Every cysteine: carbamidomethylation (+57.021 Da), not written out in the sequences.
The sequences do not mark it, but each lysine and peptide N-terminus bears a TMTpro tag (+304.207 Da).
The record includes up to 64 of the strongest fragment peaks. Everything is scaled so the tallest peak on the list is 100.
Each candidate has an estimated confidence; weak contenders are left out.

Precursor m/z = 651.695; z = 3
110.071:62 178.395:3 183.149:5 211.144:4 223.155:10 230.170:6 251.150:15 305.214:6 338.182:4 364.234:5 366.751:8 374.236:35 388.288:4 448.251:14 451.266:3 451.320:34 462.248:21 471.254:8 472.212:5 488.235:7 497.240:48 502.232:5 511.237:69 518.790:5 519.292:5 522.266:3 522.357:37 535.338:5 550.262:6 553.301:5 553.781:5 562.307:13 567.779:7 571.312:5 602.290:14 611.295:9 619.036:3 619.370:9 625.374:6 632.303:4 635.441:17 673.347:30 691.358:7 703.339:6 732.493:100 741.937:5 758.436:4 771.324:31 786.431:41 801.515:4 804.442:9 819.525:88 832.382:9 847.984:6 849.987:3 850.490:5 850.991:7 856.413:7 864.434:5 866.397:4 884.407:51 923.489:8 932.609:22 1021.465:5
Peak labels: 451.320 -> y_1 +K, 522.357 -> y_2 +A, 635.441 -> y_3 +L, 732.493 -> y_4 +P, 366.751 -> y_4^2, 819.525 -> y_5 +S, 932.609 -> y_6 +I, 535.338 -> y_7^2 +H, 472.212 -> b_1 +S(ph), 771.324 -> b_4 +PSD, 884.407 -> b_5 +L, 1021.465 -> b_6 +H, 511.237 -> b_6^2, 567.779 -> b_7^2 +I, 611.295 -> b_8^2 +S, 801.515 -> y_5-H2O, 673.347 -> b_4-H3PO4, 786.431 -> b_5-H3PO4, 866.397 -> b_5-H2O, 923.489 -> b_6-H3PO4, 462.248 -> b_6-H3PO4^2, 502.232 -> b_6-H2O^2, 518.790 -> b_7-H3PO4^2, 562.307 -> b_8-H3PO4^2, 602.290 -> b_8-H2O^2, 856.413 -> a_5, 619.036 -> precursor-H3PO4^3, 183.149 -> internal PL-CO, 211.144 -> internal PL, 223.155 -> internal LH-CO, 251.150 -> internal LH, 338.182 -> internal HIS, 364.234 -> internal LHI, 451.266 -> internal LHIS, 550.262 -> internal PSDLH, 110.071 -> H immonium, 305.214 -> cleaved tag, 519.292 -> b_7-H3PO4^2 iso1
Best match: S(ph)PSDLHISPLAK
Confidence: 99%
Could also be: n/a
Modifications: phosphorylation on S1 | Molecular formula: C72[13C]14H144N17[15N]4O27P | Backbone bonds with an ion: 9 of 11 | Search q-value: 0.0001

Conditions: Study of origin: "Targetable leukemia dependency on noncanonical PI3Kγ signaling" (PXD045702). The sample was obtained from Homo sapiens. The sample: extract: phosphopeptide enrichment (Fe-NTA). Digestion of the proteins employed trypsin. Measured on Orbitrap Fusion Lumos (HCD).